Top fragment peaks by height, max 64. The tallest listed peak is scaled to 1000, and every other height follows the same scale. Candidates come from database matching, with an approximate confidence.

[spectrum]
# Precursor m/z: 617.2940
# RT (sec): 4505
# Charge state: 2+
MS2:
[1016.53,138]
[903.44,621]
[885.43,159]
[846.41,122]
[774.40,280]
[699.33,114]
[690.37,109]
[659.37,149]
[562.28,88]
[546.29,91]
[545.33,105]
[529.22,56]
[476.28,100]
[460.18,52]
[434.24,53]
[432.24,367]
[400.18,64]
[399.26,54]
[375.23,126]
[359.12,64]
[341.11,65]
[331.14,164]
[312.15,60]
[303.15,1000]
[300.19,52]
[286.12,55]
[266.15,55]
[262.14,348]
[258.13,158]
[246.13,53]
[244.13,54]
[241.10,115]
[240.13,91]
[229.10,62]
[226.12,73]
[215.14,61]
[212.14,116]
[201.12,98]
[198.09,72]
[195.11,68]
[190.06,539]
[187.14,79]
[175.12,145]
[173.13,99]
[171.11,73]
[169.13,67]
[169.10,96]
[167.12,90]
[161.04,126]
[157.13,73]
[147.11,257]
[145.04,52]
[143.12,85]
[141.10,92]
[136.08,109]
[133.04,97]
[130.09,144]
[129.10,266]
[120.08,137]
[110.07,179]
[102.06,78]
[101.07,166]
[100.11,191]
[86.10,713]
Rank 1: [Carbamidomethyl]-C[Carbamidomethyl]LEDNLGIDK (confidence 0.75)
Marked peaks:
86.10: Imm-L/I
102.06: Imm-E
129.10: y1-H2O
130.09: y1-NH3
133.04: Imm-C(cam)
143.12: int LG-CO
147.11: y1
171.11: int LG
190.06: a1
244.13: y2-H2O
262.14: y2
303.15: a2
331.14: b2
341.11: int EDN-H2O
359.12: int EDN
375.23: y3
400.18: int DNLG
432.24: y4
460.18: b3
545.33: y5
659.37: y6
774.40: y7
885.43: y8-H2O
903.44: y8
1016.53: y9

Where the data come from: Organism(s): Mus musculus. Experimental condition: genotype: wild type. Proteins were digested with trypsin. Instrument: Q Exactive Plus, HCD.